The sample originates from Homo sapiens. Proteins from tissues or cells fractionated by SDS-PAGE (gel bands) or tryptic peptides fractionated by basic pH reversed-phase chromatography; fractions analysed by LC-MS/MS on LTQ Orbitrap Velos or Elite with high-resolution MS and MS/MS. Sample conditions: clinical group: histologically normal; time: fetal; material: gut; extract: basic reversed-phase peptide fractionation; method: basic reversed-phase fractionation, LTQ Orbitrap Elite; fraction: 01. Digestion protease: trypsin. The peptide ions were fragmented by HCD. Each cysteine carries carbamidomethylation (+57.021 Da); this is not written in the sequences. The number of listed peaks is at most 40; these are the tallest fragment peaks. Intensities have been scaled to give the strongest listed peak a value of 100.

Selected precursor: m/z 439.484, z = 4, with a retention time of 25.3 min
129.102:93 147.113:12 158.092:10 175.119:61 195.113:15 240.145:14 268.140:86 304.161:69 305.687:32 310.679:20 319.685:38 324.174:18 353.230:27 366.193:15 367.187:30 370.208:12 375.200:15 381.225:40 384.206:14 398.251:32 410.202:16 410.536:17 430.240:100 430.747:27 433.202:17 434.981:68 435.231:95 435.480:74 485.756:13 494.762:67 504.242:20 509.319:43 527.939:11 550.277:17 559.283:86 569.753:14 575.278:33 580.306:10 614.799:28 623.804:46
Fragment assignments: y(1) 175.12 | y(2) 304.16 | y(3) 433.20 | y(4) 504.24 | y(5) 575.28 | y(6)++ 366.19 | y(7)++ 430.24 | y(8)++ 494.76 | y(9)++ 559.28 | y(10)++ 623.80 | b(2) 268.14 | b(3) 381.23 | b(4) 509.32 | b(5)++ 319.69 | b(6)++ 384.21 | y(1)-NH3 158.09 | y(8)-H2O++ 485.76 | y(9)-H2O++ 550.28 | y(10)-H2O++ 614.80 | b(5)-H2O++ 310.68 | b(6)-H2O++ 375.20 | a(2) 240.15 | a(3) 353.23 | parent-H2O++++ 434.98 | parent-NH3++++ 435.23 | parent-NH3++++ isotope 435.48
Putative peptide: (-17.03)-QRIKEEEKRAAEER [secure, 99%]
PTMs: cyclisation to pyroglutamate on the N-terminus
Share of listed intensity explained: 77%
Taxon: Homo sapiens
Residues whose order the peaks leave open: Q1-R2